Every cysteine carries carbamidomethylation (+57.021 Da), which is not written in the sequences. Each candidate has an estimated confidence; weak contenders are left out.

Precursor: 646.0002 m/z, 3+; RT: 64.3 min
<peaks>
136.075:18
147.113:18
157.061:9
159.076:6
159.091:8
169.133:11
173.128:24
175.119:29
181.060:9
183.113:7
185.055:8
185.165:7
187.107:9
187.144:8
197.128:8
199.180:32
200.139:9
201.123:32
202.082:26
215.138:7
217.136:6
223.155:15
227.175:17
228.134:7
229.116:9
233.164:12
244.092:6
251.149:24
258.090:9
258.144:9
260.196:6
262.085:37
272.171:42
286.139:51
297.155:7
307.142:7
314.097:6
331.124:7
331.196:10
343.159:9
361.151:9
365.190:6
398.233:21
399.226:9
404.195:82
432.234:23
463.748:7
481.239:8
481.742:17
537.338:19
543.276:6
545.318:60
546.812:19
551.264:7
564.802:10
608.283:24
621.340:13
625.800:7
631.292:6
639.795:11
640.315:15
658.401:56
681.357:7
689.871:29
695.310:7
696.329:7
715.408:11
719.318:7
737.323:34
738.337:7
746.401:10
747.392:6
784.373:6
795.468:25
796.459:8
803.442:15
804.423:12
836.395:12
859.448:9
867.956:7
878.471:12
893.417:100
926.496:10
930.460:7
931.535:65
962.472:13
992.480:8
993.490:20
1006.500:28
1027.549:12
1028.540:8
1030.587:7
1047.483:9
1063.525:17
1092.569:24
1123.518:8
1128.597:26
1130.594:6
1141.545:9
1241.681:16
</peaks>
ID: SNENLHLTTMHLLWAR
Estimated probability: 0.99
Competing matches: -
Mods: none; Precursor mass error: +0.1 ppm; Backbone bonds with an ion: 12 of 15; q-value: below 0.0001; Order taken from the database: S1-N2, N4-L5, W14-A15
Fragment ions:
545.318	y4
658.401	y5
175.119	y1
689.871	y11^2+
202.082	b2
1128.597	y9
795.468	y6
432.234	y3
398.233	y6^2+
1241.681	y10
803.442	y13^2+
621.340	y10^2+
1027.549	y8
639.795	b11^2+
926.496	y7
564.802	y9^2+
859.448	y14-NH3^2+
185.055	b2-NH3
992.480	b9-H2O
159.091	W immonium
1123.518	b10-H2O
695.310	b6
681.357	y11-NH3^2+
867.956	y14^2+
331.124	b3
365.190	int(NLH)
314.097	b3-NH3
Probably co-isolated: GDIIGVEGFPCK/2 at m/z 646.32, with y1 147.113, b3 286.139, y2 307.142, b4 399.226, y3 404.195, y4 551.264, y5 608.283, y6 737.323, y7 836.395, y8 893.417, y9 1006.500

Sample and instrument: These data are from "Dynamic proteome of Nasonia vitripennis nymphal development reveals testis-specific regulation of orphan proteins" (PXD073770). Species: Nasonia vitripennis. Proteins were digested with trypsin. The mass spectrometer was Q Exactive HF.